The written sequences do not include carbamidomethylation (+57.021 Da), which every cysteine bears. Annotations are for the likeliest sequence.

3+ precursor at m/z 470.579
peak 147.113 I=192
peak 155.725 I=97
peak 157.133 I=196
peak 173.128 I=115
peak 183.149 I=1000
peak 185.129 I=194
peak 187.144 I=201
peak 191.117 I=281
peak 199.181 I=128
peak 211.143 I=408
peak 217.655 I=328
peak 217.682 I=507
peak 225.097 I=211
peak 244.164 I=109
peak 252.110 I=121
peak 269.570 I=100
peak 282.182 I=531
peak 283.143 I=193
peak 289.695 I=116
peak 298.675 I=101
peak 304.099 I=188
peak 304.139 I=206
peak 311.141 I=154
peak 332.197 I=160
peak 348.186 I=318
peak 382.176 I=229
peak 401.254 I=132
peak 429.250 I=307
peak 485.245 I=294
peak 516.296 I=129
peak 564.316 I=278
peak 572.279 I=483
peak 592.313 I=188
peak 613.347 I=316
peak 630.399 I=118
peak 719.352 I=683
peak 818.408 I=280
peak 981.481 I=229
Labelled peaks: 147.113 y1+ +K, 348.186 y3+ +NS, 485.245 y4+ +H, 572.279 y5+ +S, 719.352 y6+ +F, 818.408 y7+ +V, 981.481 y8+ +Y, 211.143 b2+ +PL, 282.182 b3+ +A, 429.250 b4+ +F, 592.313 b5+ +Y, 183.149 a2+, 401.254 a4+, 564.316 a5+, 157.133 int LA-CO, 185.129 int LA, 225.097 int SH, 252.110 int HN, 283.143 int FY-CO, 311.141 int FY, 332.197 int LAF, 382.176 int AFY
Best match: PLAFYVFSHNSK
Estimated confidence: 99%
Runners-up: nothing close
Modifications: none
Theoretical neutral mass: 1408.7139 Da
Bonds covered: 9 of 11
From protein: Aldehyde dehydrogenase family 3 member A2 (ALDH3A2, A0A3Q1LJ52)
Neutral mass: 1408.715 Da
Order not fixed by the main ion series: P1-L2, N10-S11

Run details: Species sampled: Bos taurus. Recorded for this sample: material: anterior pituitary; time: 21 weeks of age. Protease used: trypsin. Acquired on Q Exactive HF with HCD.